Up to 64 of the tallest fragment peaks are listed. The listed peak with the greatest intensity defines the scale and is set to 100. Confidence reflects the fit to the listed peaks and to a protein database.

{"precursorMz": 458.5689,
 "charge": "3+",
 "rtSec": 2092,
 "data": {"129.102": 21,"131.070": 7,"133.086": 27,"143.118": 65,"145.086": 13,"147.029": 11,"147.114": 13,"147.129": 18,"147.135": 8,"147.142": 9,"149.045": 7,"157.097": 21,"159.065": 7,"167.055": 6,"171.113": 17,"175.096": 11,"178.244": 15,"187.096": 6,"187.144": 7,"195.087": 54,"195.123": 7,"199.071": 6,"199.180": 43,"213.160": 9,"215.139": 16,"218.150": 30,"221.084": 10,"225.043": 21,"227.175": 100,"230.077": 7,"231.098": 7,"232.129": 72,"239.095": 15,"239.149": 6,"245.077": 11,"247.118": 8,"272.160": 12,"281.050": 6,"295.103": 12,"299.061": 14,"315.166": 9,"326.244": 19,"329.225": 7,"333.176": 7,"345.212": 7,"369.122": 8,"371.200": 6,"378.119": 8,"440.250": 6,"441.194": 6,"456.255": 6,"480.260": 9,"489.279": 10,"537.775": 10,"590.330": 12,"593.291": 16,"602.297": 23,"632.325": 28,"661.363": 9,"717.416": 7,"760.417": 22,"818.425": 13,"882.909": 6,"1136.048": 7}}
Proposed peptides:
* AVEDAQKALDDAK: almost certain
Modified residues: none; Molecular formula: C57H96N16O23; Measured neutral mass: 1372.685 Da
Annotated peaks:
143.118 a2
218.150 y2
632.325 y6
602.297 y11^2
760.417 y7
129.102 y1-H2O
171.113 b2
593.291 y11-H2O^2
147.114 y1
272.160 a3
537.775 y10^2
480.260 y9^2
315.166 y3-H2O
333.176 y3

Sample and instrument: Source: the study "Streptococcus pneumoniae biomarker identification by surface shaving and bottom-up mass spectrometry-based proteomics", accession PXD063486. Source species: Streptococcus pneumoniae. Cells grown 18 h on Columbia blood agar, washed in PBS, immobilised in LPI flow cells, surface-shaved with trypsin 20 min, overnight digestion, desalted; nanoLC C18, 90 min gradient, Orbitrap DDA HCD, label-free quantification. Conditions of this sample: strain: CCUG 17113; material: intact cells (surface-shaved peptides); medium: Columbia agar with 5% horse blood; time: 18 h (stationary phase); extract: trypsin surface shaving; method: Orbitrap Fusion Lumos, DDA. The digesting enzyme was trypsin.